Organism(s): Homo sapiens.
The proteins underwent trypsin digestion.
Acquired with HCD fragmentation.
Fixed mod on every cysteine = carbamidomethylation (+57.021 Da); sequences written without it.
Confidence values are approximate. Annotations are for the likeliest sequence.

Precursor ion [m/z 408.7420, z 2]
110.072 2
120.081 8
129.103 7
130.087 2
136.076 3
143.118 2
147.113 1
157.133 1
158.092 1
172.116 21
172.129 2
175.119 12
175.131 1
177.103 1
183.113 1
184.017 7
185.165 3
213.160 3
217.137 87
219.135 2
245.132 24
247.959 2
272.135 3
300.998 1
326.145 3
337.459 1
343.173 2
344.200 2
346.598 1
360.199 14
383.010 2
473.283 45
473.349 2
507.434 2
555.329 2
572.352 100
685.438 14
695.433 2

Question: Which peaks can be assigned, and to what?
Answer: y1-17 = 158.09 | y1 = 175.12 | int IV-28 = 185.17 | int IV = 213.16 | a2 = 217.14 | b2 = 245.13 | y2-17 = 272.14 | y3-17 = 343.17 | b3 = 344.20 | y3 = 360.20 | y4 = 473.28 | y5-17 = 555.33 | y5 = 572.35 | y6 = 685.44

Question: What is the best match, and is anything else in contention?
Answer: MIVLANR, 99%

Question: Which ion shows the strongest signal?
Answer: The peak at m/z 572.352 is y5: the last 5 residues (VLANR), charge 1+.

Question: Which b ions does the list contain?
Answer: b2 and b3.